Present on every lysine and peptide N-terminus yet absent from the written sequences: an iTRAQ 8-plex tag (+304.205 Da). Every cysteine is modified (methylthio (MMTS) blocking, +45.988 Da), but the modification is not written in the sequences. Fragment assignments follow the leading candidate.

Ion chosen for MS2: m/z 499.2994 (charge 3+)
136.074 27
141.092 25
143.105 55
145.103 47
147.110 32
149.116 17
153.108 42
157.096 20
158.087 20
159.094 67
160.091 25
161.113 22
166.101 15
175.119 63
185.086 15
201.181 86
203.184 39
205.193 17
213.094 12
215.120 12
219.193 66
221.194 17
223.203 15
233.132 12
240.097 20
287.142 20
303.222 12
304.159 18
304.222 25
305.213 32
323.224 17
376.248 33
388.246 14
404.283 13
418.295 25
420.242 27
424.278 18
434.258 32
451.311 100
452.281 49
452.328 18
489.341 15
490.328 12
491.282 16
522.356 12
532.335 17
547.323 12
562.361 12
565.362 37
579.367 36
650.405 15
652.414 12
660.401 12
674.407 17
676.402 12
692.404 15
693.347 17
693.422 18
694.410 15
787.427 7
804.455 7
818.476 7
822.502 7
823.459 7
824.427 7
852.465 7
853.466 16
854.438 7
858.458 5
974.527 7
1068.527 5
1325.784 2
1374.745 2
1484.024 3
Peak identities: 451.311 is y1 +K; 522.356 is y2 +A; 579.367 is y3 +G; 650.405 is y4 +A; 376.248 is b1 +A; 532.335 is b3 +VG; 660.401 is b4 +Q; 974.527 is b7 +WAG; 562.361 is y3-NH3; 159.094 is imm. W; 305.213 is intact tag
Suggested sequence: AVGQWAGAK, probability 0.99
Modified residues: only the fixed ones | Precursor mass error: -0.3 ppm | Bonds covered: 7 of 8 | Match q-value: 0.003 | From protein: GH3 domain-containing protein (GHDC, Q8N2G8) | Position in protein: 409-417 | Species: Homo sapiens | Precursor neutral mass: 1494.876 Da | Order not fixed by the main ion series: V2-G3

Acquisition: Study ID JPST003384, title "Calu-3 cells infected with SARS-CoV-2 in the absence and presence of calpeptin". Sampled organism(s): Homo sapiens. Sample details: strain: Calu-3; material: cells. Protein cleavage by trypsin. Data acquired on TripleTOF 5600.